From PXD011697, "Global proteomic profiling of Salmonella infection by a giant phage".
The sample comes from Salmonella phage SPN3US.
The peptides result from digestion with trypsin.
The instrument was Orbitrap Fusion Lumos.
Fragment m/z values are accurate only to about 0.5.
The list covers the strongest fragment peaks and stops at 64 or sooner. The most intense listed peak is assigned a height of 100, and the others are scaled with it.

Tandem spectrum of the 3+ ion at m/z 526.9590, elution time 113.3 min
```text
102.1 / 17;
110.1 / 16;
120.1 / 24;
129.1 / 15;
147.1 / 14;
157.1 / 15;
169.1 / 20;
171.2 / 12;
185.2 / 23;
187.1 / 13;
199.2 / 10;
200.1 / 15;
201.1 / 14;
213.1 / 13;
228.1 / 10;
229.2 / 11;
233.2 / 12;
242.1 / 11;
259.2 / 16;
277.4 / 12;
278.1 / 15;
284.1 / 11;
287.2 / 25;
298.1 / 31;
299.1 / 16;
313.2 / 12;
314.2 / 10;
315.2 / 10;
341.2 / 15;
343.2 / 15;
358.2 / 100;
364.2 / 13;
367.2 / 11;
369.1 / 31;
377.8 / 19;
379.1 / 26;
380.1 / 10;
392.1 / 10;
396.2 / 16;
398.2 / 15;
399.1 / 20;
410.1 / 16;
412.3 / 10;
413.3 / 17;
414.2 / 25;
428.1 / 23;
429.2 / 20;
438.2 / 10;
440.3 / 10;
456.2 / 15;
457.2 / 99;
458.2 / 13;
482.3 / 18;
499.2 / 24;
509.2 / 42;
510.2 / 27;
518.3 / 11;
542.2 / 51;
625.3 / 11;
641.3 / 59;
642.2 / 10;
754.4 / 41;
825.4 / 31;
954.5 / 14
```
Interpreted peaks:
358.2	b3
457.2	b4
641.3	y5
542.2	y4
754.4	y6 or b7
825.4	y7 or b8
379.1	y3
287.2	b2
120.1	immonium F
377.8	b7^2 or y6^2
413.3	y7^2 or b8^2
259.2	a2
278.1	y2
129.1	y1-18
147.1	y1
954.5	y8
458.2	b4 iso1
625.3	b6
642.2	y5 iso1
Rank 1: [+26.0157]-FLAVPAEALVYTMK (fair)